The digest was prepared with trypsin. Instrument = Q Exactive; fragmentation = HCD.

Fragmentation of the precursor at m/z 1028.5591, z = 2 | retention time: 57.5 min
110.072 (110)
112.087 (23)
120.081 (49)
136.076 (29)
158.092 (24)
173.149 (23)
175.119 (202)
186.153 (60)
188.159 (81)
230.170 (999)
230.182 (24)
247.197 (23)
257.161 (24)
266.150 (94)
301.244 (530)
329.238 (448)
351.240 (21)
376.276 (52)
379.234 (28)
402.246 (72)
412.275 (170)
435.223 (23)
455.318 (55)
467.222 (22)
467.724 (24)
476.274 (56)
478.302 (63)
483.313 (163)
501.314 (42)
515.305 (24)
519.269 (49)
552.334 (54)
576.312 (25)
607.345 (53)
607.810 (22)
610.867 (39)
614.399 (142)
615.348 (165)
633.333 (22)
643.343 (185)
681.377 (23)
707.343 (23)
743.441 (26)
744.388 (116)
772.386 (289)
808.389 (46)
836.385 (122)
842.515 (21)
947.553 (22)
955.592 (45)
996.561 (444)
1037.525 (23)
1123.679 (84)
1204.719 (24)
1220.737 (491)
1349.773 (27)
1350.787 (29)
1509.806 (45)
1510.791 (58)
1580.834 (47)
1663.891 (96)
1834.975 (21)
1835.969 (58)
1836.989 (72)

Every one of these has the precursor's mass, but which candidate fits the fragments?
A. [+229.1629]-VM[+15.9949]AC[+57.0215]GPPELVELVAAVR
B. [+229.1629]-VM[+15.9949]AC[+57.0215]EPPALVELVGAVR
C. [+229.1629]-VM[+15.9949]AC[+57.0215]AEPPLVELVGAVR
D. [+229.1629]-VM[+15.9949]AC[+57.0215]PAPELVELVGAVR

Candidate B.

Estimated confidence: firm, 99%
Peaks accounted for:
- y1, 175.119
- y4, 402.246
- y5, 501.314
- y6, 614.399
- y7, 743.441
- y8, 842.515
- y9, 955.592
- y9^2+, 478.302
- y11, 1123.679
- y12, 1220.737
- y12^2+, 610.867
- y13, 1349.773
- y14, 1509.806
- y15, 1580.834
- b1, 329.238
- b2, 476.274
- b4, 707.343
- b5, 836.385
- y1-NH3, 158.092
- y2-NH3, 257.161
- y16-CH4SO, 1663.891
- b2-CH4SO, 412.275
- b3-CH4SO, 483.313
- b4-CH4SO, 643.343
- b5-CH4SO, 772.386
- b8-CH4SO, 1037.525
- a1, 301.244
- a5, 808.389
- precursor-CH4SO^2+, 996.561
- int. PPA, 266.150
- int. PPAL, 379.234
- int. PPALVE, 607.345
- imm R-NH3, 112.087
- whole tag, 230.170
- y13 M+1, 1350.787